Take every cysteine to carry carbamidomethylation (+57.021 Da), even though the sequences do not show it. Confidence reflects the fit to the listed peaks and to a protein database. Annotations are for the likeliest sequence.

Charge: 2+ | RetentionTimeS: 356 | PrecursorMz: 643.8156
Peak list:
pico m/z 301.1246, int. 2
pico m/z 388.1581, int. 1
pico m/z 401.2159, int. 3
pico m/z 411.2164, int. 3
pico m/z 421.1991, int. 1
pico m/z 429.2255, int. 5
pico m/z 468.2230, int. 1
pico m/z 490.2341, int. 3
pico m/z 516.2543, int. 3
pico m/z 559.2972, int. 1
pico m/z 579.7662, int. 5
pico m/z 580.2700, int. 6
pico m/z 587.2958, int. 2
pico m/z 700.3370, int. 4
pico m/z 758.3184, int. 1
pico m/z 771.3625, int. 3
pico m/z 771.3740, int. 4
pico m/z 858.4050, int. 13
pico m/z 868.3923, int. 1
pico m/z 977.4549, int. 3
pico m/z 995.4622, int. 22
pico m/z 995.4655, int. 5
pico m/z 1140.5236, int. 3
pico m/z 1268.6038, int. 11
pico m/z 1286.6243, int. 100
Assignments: 401.2159 (y3+ +PER), 700.3370 (y6+ +NGQ), 771.3740 (y7+ +A), 858.4050 (y8+ +S), 995.4655 (y9+ +H), 579.7662 (y10++ +Y), 429.2255 (b3+ +KYH), 516.2543 (b4+ +S), 587.2958 (b5+ +A), 421.1991 (y8-NH3++), 977.4549 (y9-H2O+), 1140.5236 (y10-H2O+), 411.2164 (b3-H2O+), 868.3923 (b8-H2O+), 559.2972 (a5+), 1286.6243 (precursor+), 388.1581 (internal YHS), 580.2700 (y10++ isotope)
Interpretation: KYHSANGQPER
Chance of being right: 99%
Alternatives: none close
PTMs: none; Elemental formula: C54H83N19O18; Calculated mass: 1285.6163 Da; Matched intensity: 79%; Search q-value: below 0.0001; Protein match: Acetylornithine aminotransferase 2 (argD2, Q9A652); Residues: 118-128; Order not shown by the fragments: N6-Q8, P9-R11

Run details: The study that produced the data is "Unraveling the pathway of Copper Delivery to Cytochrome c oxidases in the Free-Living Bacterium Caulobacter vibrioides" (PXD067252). Species sampled: Caulobacter vibrioides NA1000. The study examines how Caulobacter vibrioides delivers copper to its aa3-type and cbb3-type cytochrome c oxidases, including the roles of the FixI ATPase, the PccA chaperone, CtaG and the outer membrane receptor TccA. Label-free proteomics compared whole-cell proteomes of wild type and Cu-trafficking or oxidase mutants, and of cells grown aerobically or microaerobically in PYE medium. Sample conditions: strain: NA1000; material: whole cells. Digestion of the proteins employed trypsin. MS/MS acquired on timsTOF Pro.